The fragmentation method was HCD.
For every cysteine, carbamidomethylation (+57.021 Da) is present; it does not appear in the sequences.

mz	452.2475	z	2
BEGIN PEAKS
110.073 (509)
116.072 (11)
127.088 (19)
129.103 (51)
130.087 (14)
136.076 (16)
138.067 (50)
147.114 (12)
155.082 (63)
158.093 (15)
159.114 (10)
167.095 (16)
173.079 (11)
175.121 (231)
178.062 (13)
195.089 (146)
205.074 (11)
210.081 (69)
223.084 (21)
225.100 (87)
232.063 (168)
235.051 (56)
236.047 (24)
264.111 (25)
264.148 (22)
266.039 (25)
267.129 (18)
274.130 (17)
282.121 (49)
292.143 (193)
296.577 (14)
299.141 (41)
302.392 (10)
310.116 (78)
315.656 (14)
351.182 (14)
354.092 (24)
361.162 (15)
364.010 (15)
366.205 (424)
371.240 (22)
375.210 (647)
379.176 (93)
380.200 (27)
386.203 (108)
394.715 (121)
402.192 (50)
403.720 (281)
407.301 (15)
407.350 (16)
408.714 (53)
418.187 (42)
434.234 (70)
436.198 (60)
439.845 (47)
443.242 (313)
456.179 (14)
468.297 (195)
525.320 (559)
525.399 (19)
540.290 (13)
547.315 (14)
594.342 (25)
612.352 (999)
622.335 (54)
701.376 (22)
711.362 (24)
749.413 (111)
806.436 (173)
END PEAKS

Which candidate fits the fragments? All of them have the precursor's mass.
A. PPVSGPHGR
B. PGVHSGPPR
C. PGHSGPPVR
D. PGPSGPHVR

The answer is PGHSGPPVR, option C. Matching b and y ions: 3 for A, 6 for B, 15 for C and 7 for D.

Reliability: 99%
Peak annotations: {"Imm-H": 110.07, "a2": 127.09, "b2": 155.08, "y1-17": 158.09, "GH-28 internal": 167.10, "y1": 175.12, "GH internal": 195.09, "HS internal": 225.10, "GHS-18 internal": 264.11, "a3": 264.15, "b6^2": 267.13, "b3-18": 274.13, "GHS internal": 282.12, "b3": 292.14, "b7^2": 315.66, "a4": 351.18, "b4-18": 361.16, "y7-18^2": 366.21, "y3": 371.24, "y7^2": 375.21, "b4": 379.18, "y8-18^2": 394.72, "y8^2": 403.72, "b5-18": 418.19, "b5": 436.20, "precursor-18^2": 443.24, "y4": 468.30, "y5": 525.32, "y6-18": 594.34, "y6": 612.35, "b8-18": 711.36, "y7": 749.41, "y8": 806.44}